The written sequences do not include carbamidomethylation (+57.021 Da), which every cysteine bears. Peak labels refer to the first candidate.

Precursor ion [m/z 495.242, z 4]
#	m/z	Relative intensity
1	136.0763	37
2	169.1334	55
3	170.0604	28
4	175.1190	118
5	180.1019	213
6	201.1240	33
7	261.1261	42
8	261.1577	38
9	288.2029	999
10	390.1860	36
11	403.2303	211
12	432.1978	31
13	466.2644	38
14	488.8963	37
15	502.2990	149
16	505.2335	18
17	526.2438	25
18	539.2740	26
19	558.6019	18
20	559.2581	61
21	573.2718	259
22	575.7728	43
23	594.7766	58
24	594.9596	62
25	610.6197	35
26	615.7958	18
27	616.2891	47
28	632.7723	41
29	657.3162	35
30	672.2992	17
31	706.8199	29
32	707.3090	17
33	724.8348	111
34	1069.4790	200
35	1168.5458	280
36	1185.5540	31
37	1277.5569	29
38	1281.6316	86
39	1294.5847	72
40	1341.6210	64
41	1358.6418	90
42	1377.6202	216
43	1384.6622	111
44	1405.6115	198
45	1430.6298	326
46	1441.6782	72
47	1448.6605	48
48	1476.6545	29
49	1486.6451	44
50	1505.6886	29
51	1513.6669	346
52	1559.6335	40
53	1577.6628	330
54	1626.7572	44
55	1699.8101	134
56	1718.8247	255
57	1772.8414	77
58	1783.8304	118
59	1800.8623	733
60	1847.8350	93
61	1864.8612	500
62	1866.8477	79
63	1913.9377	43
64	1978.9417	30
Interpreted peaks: no ion series assigned
Peptide: unidentified

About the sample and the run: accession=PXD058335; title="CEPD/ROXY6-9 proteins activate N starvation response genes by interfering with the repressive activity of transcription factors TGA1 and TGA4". organism=Arabidopsis thaliana. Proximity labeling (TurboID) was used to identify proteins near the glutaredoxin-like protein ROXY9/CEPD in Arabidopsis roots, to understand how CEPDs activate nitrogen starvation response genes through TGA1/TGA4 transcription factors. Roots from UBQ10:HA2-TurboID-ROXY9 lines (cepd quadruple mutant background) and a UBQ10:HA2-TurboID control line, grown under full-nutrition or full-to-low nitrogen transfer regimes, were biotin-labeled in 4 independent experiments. The proteins underwent trypsin digestion. Run on Q Exactive HF. Fragments with a clear isotope pattern were recalculated as singly charged ions.